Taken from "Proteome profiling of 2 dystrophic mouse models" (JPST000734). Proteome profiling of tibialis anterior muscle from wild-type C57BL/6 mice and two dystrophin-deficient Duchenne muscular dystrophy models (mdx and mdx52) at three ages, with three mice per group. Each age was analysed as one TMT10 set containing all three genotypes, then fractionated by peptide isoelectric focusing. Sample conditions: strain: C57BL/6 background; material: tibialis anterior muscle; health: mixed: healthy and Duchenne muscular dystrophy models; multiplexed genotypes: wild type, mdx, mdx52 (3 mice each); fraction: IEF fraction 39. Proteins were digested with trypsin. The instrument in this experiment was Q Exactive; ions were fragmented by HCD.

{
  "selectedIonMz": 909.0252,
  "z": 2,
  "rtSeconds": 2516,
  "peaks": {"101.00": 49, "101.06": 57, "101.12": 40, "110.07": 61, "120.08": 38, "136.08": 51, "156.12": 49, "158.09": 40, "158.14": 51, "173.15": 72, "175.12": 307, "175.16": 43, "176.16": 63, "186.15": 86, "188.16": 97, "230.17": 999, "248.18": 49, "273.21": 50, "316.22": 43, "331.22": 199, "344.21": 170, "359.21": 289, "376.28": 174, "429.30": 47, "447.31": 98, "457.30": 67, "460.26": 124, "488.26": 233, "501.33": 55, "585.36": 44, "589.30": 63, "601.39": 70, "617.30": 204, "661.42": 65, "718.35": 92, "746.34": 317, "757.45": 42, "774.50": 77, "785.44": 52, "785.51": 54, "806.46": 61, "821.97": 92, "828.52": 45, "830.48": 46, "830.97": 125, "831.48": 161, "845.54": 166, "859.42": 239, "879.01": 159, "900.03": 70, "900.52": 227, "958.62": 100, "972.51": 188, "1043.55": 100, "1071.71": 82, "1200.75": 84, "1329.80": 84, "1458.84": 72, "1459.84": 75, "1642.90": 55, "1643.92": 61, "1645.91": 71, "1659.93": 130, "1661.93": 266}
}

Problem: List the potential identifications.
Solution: {"(tmt)-EEEELIALK(tmt)ER": "99%"}

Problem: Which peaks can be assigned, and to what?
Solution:
m/z 175.12: y1
m/z 661.42: y3
m/z 774.50: y4
m/z 845.54: y5
m/z 958.62: y6
m/z 1071.71: y7
m/z 1200.75: y8
m/z 1329.80: y9
m/z 1458.84: y10
m/z 359.21: b1
m/z 488.26: b2
m/z 617.30: b3
m/z 746.34: b4
m/z 859.42: b5
m/z 972.51: b6
m/z 1043.55: b7
m/z 757.45: b9++
m/z 821.97: b10++
m/z 158.09: y1-NH3
m/z 828.52: y5-NH3
m/z 331.22: a1
m/z 460.26: a2
m/z 589.30: a3
m/z 718.35: a4
m/z 900.03: parent-H2O++
m/z 900.52: parent-NH3++
m/z 230.17: tag ion
m/z 1459.84: y10 isotope

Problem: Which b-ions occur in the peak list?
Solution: b1, b2, b3, b4, b5, b6, b7, b9 and b10.

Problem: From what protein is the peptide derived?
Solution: Troponin T, fast skeletal muscle (Tnnt3, Q9QZ47), residues 99 to 109.